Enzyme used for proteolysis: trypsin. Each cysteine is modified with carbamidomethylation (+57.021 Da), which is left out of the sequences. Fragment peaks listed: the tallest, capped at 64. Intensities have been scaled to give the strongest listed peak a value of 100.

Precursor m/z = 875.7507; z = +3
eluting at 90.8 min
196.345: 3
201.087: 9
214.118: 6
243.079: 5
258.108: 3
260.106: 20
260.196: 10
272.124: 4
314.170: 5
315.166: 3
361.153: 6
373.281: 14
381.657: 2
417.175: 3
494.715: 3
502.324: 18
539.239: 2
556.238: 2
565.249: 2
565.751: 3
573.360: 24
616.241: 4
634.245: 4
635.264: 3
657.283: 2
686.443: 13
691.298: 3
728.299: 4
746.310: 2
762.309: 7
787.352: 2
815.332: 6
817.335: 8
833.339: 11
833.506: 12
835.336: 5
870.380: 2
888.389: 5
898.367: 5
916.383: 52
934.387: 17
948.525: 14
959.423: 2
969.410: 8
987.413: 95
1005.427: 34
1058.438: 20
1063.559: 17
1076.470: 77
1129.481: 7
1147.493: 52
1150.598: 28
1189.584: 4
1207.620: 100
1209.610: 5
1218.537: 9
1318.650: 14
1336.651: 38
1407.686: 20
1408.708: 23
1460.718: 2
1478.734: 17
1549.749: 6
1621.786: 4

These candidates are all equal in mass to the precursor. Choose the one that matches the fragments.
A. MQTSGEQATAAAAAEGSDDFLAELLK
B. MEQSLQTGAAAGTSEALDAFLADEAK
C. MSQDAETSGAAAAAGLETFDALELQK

It's A: MQTSGEQATAAAAAEGSDDFLAELLK. b and y ions matched in the spectrum: 24 for A, 0 for B and 0 for C.

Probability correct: 99%
Peaks accounted for: 201.09 (AE internal), 214.12 (AAA internal), 243.08 (b_2-NH3), 258.11 (EQ internal), 260.11 (b_2), 260.20 (y_2), 272.12 (AAE internal), 314.17 (LAE internal), 315.17 (ATAA internal), 361.15 (b_3), 373.28 (y_3), 502.32 (y_4), 573.36 (y_5), 616.24 (b_6-H2O), 634.25 (b_6), 686.44 (y_6), 762.31 (b_7), 815.33 (b_8-H2O), 833.34 (b_8), 833.51 (y_7), 916.38 (b_9-H2O), 934.39 (b_9), 948.53 (y_8), 987.41 (b_10-H2O), 1005.43 (b_10), 1058.44 (b_11-H2O), 1063.56 (y_9), 1076.47 (b_11), 1129.48 (b_12-H2O), 1147.49 (b_12), 1150.60 (y_10), 1207.62 (y_11), 1218.54 (b_13), 1318.65 (y_12-H2O), 1336.65 (y_12), 1407.69 (y_13), 1460.72 (y_14-H2O), 1478.73 (y_14), 1549.75 (y_15)